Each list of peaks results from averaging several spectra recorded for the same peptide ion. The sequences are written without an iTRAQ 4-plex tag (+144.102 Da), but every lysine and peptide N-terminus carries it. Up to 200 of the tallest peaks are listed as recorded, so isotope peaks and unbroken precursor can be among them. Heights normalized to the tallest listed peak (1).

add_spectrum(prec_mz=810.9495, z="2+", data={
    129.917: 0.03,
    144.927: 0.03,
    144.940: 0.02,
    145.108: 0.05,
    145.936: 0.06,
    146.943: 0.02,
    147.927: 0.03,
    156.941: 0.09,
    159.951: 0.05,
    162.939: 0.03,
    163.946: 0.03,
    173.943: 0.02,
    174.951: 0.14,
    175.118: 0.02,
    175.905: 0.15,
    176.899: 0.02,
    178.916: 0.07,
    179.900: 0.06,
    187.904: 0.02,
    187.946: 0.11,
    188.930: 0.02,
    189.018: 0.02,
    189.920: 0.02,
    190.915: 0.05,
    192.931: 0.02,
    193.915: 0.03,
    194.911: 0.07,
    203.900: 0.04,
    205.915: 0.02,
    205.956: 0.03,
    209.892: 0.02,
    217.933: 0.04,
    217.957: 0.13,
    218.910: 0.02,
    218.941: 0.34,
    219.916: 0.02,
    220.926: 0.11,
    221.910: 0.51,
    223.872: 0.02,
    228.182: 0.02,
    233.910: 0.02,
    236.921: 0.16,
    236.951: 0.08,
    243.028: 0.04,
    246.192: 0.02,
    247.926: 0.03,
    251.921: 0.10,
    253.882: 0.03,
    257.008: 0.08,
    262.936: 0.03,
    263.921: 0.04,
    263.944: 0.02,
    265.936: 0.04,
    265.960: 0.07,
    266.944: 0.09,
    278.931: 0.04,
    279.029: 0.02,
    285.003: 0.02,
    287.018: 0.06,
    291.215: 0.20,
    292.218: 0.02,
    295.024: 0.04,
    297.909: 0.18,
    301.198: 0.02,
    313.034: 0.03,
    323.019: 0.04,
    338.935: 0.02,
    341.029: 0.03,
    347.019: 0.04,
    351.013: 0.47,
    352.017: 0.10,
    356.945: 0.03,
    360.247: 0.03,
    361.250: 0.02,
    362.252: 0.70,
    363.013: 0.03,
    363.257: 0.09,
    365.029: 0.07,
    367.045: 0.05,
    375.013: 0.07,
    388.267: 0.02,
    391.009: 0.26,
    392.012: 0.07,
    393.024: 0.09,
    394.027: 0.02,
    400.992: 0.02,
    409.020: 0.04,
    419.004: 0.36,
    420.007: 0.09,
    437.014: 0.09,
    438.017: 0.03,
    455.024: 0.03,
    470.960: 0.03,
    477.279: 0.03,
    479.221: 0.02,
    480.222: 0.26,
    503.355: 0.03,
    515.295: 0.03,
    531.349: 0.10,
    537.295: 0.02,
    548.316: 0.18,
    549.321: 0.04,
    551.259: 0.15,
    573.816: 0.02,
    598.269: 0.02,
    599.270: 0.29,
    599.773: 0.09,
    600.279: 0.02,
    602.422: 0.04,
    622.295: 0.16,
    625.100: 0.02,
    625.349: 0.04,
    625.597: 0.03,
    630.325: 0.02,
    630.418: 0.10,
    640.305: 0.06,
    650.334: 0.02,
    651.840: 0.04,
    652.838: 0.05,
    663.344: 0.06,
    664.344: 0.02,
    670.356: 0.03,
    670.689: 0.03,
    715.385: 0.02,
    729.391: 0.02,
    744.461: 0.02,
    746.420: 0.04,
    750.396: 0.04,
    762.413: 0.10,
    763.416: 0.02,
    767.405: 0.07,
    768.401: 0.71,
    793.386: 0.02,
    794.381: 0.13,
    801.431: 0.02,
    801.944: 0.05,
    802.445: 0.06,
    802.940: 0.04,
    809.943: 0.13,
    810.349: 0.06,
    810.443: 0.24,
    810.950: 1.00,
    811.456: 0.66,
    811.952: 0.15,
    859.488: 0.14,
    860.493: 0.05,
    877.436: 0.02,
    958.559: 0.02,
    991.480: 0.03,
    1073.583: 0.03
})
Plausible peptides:
1. NKVNDVDADAK	0.99
Modified residues: only the fixed ones; Calculated mass: 1619.8844 Da; Share of listed intensity explained: 31%; Backbone bonds with an ion: 9 of 10; Order not shown by the fragments: N1-K2
Matched peaks: 145.108 (whole tag) | 291.215 (y1) | 292.218 (y1 13C) | 362.252 (y2) | 363.257 (y2 13C) | 477.279 (y3) | 503.355 (a2) | 531.349 (b2) | 537.295 (b7^2) | 548.316 (y4) | 549.321 (y4 13C) | 602.422 (a3) | 630.325 (b9^2) | 630.418 (b3) | 663.344 (y5) | 664.344 (y5 13C) | 744.461 (b4) | 762.413 (y6) | 763.416 (y6 13C) | 801.944 (parent-H2O^2) | 802.445 (parent-H2O^2 13C) | 802.940 (parent-H2O^2 13C2) | 810.950 (parent^2) | 811.456 (parent^2 13C) | 811.952 (parent^2 13C2) | 859.488 (b5) | 860.493 (b5 13C) | 877.436 (y7) | 958.559 (b6) | 991.480 (y8) | 1073.583 (b7)

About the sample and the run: The sample under study is from Plasmodium falciparum. The fragments were produced by HCD.